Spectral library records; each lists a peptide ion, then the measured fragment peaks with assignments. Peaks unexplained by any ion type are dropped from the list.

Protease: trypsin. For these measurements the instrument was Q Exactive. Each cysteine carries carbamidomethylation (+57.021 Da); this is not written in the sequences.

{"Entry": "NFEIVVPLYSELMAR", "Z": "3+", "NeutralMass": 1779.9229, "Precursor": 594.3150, "mz_values": [158.090, 175.117, 183.148, 197.126, 211.142, 213.158, 215.137, 217.079, 223.106, 229.130, 234.122, 243.131, 245.090, 246.153, 251.099, 262.116, 277.115, 330.162, 342.199, 374.130, 374.206, 377.193, 390.199, 391.158, 445.204, 487.218, 490.279, 504.242, 575.309, 586.282, 603.309, 619.318, 685.349, 688.339, 702.376, 706.349, 851.401, 869.411, 982.492, 1079.546], "intensity_values": [4, 27, 41, 4, 31, 8, 14, 14, 4, 5, 54, 20, 11, 15, 5, 52, 9, 10, 15, 5, 5, 23, 9, 69, 4, 4, 43, 47, 4, 9, 35, 26, 5, 5, 16, 89, 4, 100, 24, 45], "annotation": ["y1-NH3", "y1", "int. PL-CO", "int. VP", "int. PL", "int. IV", "int. EI-CO", "int. SE", "int. YS-CO", "y2-NH3", "a2", "int. EI", "b2-NH3", "y2", "int. YS", "b2", "int. FE", "int. SEL", "int. EIV", "b3-NH3", "int. PLY", "y3", "int. FEI", "b3", "int. ELMA", "b4-NH3", "y4", "b4", "a5", "b5-NH3", "b5", "y5", "b6-NH3", "y6-H2O", "b6", "y6", "y7-H2O", "y7", "y8", "y9"]}
Assignment confidence: very strong

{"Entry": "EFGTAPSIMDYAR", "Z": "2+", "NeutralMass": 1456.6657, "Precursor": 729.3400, "mz_values": [157.096, 159.075, 167.080, 173.128, 175.118, 185.091, 201.122, 212.102, 230.112, 246.154, 249.122, 252.133, 259.107, 270.143, 277.117, 298.175, 316.127, 409.217, 417.176, 476.731, 488.209, 524.248, 544.240, 655.286, 768.369, 855.399, 934.441, 935.429, 952.451, 1023.486, 1124.534, 1181.559], "intensity_values": [5, 7, 2, 7, 15, 5, 7, 6, 2, 2, 28, 7, 16, 14, 8, 4, 5, 19, 13, 4, 5, 5, 2, 13, 6, 12, 3, 3, 100, 18, 7, 20], "annotation": ["int. PS-CO", "int. GT", "int. PS-H2O", "int. SI-CO", "y1", "int. PS", "int. SI", "int. GTA-H2O", "int. GTA", "y2", "a2", "int. TAP-H2O", "b2-H2O", "int. TAP", "b2", "int. PSI", "b3-H2O", "y3", "b4-H2O", "y8++", "b5-H2O", "y4", "int. PSIMD", "y5", "y6", "y7", "b9", "y8-NH3", "y8", "y9", "y10", "y11"]}
Assignment confidence: very strong